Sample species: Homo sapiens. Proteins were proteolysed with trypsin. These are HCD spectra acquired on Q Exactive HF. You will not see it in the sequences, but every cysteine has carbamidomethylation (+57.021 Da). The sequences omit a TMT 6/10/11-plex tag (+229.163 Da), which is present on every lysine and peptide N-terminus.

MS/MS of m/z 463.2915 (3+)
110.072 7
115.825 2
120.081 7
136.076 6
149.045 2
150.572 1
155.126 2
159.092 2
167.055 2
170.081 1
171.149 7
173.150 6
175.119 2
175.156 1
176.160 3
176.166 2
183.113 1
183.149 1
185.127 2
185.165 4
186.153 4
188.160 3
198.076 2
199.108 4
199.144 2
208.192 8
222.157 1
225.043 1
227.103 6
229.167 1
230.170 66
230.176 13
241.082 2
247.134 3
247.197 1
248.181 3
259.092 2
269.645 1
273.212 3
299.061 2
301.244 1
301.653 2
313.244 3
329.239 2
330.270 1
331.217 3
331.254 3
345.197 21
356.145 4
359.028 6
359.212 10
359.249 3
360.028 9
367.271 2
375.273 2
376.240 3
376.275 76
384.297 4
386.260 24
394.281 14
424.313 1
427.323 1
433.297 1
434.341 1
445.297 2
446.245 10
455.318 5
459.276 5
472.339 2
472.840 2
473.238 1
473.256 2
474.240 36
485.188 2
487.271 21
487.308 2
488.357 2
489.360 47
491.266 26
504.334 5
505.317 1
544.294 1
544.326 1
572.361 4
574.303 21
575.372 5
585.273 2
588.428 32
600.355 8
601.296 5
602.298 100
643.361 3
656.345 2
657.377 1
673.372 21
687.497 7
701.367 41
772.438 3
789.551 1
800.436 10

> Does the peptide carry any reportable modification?
No.

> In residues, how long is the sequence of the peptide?
It has 8 residues.

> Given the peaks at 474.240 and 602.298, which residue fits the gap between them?
A difference of 128.058 is observed; it matches glutamine (Q), residue mass 128.059.

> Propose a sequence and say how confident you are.
DEQVVVIK (99%)

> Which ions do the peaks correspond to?
376.275  y1
489.360  y2
588.428  y3
687.497  y4
345.197  b1
474.240  b2
602.298  b3
701.367  b4
800.436  b5
359.249  y1-NH3
585.273  b3-NH3
446.245  a2
574.303  a3
673.372  a4
772.438  a5
171.149  int. VV-CO
199.144  int. VV
230.170  tag ion

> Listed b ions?
b1, b2, b3, b4 and b5.

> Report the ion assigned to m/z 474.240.
For m/z 474.240, the assignment is b2: the first 2 residues (DE), charge 1+.

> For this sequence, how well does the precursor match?
By calculation the m/z is 463.2902, which means an error of +2.8 ppm.

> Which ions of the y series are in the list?
y1, y2, y3 and y4.